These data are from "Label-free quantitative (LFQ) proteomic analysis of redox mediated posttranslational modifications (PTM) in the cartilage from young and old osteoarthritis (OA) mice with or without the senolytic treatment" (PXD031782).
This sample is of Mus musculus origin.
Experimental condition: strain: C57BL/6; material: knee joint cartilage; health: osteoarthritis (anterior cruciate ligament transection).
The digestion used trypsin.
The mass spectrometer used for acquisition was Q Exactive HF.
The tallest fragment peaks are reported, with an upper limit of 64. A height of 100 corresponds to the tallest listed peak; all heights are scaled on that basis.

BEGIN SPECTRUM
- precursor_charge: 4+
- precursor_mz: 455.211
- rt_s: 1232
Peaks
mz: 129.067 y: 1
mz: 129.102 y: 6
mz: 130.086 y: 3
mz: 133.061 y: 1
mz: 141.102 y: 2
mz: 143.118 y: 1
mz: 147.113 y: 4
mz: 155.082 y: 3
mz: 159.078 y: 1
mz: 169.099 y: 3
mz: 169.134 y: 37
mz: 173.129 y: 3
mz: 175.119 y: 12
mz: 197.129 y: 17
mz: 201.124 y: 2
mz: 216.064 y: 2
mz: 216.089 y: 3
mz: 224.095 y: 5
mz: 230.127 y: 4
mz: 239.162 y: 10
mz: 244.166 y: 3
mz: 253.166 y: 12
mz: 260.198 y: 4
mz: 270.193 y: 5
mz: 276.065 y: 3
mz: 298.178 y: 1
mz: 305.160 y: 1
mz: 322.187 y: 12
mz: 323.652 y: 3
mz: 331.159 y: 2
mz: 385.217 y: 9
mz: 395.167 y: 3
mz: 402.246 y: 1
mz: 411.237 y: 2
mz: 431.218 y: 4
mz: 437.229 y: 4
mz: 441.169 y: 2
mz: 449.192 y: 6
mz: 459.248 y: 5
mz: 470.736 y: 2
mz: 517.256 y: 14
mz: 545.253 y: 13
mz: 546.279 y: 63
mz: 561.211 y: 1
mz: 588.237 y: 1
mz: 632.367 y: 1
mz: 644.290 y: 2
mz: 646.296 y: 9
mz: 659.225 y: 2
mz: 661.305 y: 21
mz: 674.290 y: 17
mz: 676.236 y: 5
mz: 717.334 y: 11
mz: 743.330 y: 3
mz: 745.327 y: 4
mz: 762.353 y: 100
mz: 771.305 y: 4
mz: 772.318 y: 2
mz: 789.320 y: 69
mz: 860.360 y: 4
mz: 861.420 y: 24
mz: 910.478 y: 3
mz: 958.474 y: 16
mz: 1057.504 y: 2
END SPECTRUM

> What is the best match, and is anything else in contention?
LRDC[Carbamidomethyl]EDAPVTDSHFR
Confidence: very high

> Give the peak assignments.
141.10 is internal AP-CO, 169.10 is internal AP, 169.13 is internal PV-CO, 173.13 is internal VT-CO, 175.12 is y1, 197.13 is internal PV, 201.12 is internal VT, 230.13 is y3++, 253.17 is b2-NH3, 270.19 is b2, 276.07 is internal DC[Carbamidomethyl], 298.18 is internal PVT, 305.16 is y2-NH3, 322.19 is y2, 331.16 is y5++, 385.22 is b3, 395.17 is b6++, 431.22 is y7++, 459.25 is y3, 470.74 is y8-H2O++, 517.26 is a4, 545.25 is b4, 546.28 is y4, 561.21 is internal RDC[Carbamidomethyl]E, 646.30 is a5, 661.31 is y5, 674.29 is b5, 745.33 is y6-NH3, 762.35 is y6, 771.31 is b6-H2O, 789.32 is b6, 860.36 is b7, 861.42 is y7, 958.47 is y8

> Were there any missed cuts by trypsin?
1 (after R2).

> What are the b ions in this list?
b2, b3, b4, b5, b6 and b7.

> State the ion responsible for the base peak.
Peak m/z 762.353 -> y6: the last 6 residues (TDSHFR), charge 1+.

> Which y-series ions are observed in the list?
y1, y2, y3, y4, y5, y6, y7 and y8.